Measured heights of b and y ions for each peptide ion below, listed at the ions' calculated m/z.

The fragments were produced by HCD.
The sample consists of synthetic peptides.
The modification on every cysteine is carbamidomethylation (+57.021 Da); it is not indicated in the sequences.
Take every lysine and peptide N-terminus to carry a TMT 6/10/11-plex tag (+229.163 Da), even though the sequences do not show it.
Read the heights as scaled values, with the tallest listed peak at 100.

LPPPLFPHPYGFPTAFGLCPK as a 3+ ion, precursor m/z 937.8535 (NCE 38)
[343.254,92] "b1+"
[376.276,21] "y1+"
[440.307,18] "b2+"
[473.328,100] "y2+"
[537.360,2] "b3+"
[564.842,11] "b8++"
[610.339,5] "y9++"
[613.368,2] "b9++"
[633.359,33] "y3+"
[694.900,3] "b10++"
[723.411,7] "b11++"
[746.443,10] "y4+"
[747.497,30] "b5+"
[796.945,5] "b12++"
[803.465,24] "y5+"
[842.442,7] "y13++"
[894.565,45] "b6+"
[910.971,2] "y14++"
[950.533,19] "y6+"
[959.498,3] "y15++"
[1021.570,7] "y7+"
[1122.618,5] "y8+"
[1128.677,4] "b8+"
[1138.100,2] "y18++"
[1186.627,5] "y19++"
[1219.671,32] "y9+"
[1235.153,6] "y20++"
[1366.739,3] "y10+"
[1423.760,6] "y11+"
[1586.824,2] "y12+"
[1683.877,5] "y13+"

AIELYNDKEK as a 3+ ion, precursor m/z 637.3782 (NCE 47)
[301.207,100] "b1+"
[376.276,37] "y1+"
[414.291,42] "b2+"
[431.792,11] "y3++"
[505.318,24] "y2+"
[543.334,88] "b3+"
[627.858,2] "y6++"
[656.418,32] "b4+"
[819.481,11] "b5+"
[862.576,4] "y3+"
[933.524,7] "b6+"
[1048.551,11] "b7+"
[1091.646,4] "y5+"

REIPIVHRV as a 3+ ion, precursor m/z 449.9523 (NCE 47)
[193.639,100] "b1++"
[206.127,3] "y3++"
[258.161,90] "b2++"
[274.187,17] "y2+"
[314.703,20] "b3++"
[363.229,86] "b4++"
[386.271,25] "b1+"
[411.246,85] "y3+"
[417.271,5] "y7++"
[419.771,31] "b5++"
[469.305,8] "b6++"
[510.315,37] "y4+"
[515.314,25] "b2+"
[623.399,16] "y5+"
[628.398,10] "b3+"
[720.452,23] "y6+"
[725.451,6] "b4+"
[838.535,15] "b5+"
[962.578,3] "y8+"